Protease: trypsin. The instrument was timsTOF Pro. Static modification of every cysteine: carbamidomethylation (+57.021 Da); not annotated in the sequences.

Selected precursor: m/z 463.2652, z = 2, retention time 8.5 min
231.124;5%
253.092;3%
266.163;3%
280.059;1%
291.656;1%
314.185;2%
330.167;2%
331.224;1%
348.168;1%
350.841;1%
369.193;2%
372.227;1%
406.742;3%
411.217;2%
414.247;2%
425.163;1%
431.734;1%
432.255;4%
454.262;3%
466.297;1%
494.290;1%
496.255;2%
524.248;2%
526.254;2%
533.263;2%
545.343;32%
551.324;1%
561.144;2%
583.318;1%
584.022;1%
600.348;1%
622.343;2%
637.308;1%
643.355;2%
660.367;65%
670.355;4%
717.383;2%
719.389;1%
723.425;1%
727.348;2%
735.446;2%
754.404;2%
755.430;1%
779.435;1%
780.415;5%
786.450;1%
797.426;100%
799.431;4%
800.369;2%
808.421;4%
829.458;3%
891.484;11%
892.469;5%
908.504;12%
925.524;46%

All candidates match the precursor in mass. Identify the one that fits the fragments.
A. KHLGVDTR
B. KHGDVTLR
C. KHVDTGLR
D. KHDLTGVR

D

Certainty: 0.90
Ions assigned: y(4) (432.255); y(5) (545.343); y(6) (660.367); y(7) (797.426); b(2) (266.163); y(3)-NH3 (314.185); y(4)-H2O (414.247); precursor-H2O(2+) (454.262); precursor (925.524); int. HD (253.092); int. DLT (330.167)